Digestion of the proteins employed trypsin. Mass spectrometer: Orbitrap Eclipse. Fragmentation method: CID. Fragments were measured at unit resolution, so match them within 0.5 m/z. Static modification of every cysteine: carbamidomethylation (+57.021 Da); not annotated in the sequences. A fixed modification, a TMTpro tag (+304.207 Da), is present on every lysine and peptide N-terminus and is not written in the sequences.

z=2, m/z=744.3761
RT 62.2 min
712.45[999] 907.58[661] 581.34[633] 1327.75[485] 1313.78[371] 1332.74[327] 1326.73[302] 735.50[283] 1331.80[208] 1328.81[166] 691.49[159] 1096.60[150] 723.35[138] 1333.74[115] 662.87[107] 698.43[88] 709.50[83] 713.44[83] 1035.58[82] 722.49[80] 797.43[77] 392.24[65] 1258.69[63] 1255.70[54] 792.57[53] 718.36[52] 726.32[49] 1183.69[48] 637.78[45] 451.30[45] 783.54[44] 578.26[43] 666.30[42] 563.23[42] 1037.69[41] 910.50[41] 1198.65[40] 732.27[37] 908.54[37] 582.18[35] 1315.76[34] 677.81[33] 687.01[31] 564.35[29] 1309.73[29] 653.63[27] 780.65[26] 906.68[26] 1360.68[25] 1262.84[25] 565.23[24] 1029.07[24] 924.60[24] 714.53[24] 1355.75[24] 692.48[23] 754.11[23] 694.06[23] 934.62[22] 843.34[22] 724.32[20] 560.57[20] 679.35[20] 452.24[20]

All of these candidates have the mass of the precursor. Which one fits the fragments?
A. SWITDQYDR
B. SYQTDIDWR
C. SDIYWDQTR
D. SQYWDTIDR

A - SWITDQYDR. Ion matches (b and y): 12 for A, 3 for B, 4 for C and 4 for D.

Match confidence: 0.99
Peak labels:
392.24: b1
578.26: b2
581.34: y4
582.18: y4 isotope
679.35: y5-NH3
691.49: b3
692.48: b3 isotope
735.50: precursor-H2O 2+
792.57: b4
797.43: y6
907.58: b5
908.54: b5 isotope
910.50: y7
1035.58: b6
1096.60: y8
1198.65: b7
1313.78: b8